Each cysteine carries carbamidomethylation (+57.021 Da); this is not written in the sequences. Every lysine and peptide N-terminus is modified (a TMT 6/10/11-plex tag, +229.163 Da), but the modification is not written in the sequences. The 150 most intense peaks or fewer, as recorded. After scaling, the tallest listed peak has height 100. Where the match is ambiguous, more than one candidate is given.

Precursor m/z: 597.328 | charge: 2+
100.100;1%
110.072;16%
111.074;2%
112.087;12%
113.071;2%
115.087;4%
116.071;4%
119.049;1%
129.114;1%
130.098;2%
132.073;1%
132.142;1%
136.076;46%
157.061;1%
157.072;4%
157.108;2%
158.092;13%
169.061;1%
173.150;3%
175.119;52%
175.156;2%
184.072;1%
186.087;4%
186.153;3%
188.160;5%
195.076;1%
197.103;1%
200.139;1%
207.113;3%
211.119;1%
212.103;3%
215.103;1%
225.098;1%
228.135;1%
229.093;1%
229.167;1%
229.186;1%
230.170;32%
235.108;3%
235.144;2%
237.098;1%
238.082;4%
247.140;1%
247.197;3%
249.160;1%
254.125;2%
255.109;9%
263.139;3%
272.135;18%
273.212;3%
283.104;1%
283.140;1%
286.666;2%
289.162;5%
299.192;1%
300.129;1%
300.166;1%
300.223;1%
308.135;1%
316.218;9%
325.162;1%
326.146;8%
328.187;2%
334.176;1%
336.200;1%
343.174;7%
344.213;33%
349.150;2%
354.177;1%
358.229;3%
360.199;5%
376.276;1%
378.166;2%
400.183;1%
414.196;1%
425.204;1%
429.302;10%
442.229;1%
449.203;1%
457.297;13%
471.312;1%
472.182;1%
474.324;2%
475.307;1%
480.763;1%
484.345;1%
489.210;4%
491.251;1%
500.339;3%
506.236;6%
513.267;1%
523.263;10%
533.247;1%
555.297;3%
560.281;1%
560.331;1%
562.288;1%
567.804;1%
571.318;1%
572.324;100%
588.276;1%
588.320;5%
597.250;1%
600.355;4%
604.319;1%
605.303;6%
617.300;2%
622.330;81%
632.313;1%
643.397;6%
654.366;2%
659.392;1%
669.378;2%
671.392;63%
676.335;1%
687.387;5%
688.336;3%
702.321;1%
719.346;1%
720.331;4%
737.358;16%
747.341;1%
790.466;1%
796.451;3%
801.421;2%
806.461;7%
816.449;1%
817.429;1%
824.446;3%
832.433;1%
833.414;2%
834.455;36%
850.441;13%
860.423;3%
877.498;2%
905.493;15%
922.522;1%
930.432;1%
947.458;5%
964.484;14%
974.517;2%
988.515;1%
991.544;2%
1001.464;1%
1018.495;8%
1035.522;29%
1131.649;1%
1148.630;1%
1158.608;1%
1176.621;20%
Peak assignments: 112.087 imm(R-NH3), 129.114 imm(R), 136.076 imm(Y), 157.108 y1-H2O, 158.092 y1-NH3, 175.119 y1, 186.087 int. AN, 207.113 int. YA-CO, 215.103 int. DV, 230.170 whole tag, 235.108 int. YA, 235.144 int. VY-CO, 263.139 int. VY, 272.135 y2-NH3, 289.162 y2, 316.218 a1, 328.187 int. IDV, 334.176 int. VYA, 343.174 y3-NH3, 344.213 b1, 349.150 int. YAN, 360.199 y3, 378.166 int. DVY, 429.302 a2, 449.203 int. DVYA, 457.297 b2, 491.251 int. IDVY, 506.236 y4-NH3, 523.263 y4, 555.297 b3-NH3, 572.324 b3, 588.320 precursor-H2O^2+, 605.303 y5-NH3, 622.330 y5, 643.397 a4, 654.366 b4-NH3, 671.392 b4, 719.346 y6-H2O, 720.331 y6-NH3, 737.358 y6, 806.461 a5, 816.449 b5-H2O, 817.429 b5-NH3, 832.433 y7-H2O, 833.414 y7-NH3, 834.455 b5, 850.441 y7, 877.498 a6, 905.493 b6
Peptide call: NIDVYANR
Match confidence: very high, 99%
PTMs: only the fixed ones
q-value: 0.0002

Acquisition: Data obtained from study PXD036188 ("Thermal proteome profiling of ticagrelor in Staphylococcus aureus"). The sample originates from Staphylococcus aureus. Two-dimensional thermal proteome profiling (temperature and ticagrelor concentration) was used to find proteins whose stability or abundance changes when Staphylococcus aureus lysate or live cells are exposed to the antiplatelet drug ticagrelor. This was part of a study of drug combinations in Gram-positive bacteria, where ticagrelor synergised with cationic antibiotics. Cells or lysate treated with ticagrelor doses, heated across a temperature range; soluble protein collected, processed by modified SP3, trypsin-digested, TMT-labelled, analysed by shotgun LC-MS/MS on a Q Exactive Orbitrap. Conditions of this sample: tmt mix: ticagrelor doses and temperatures (2D thermal proteome profiling). Digestion was done with trypsin. The instrument was Q Exactive.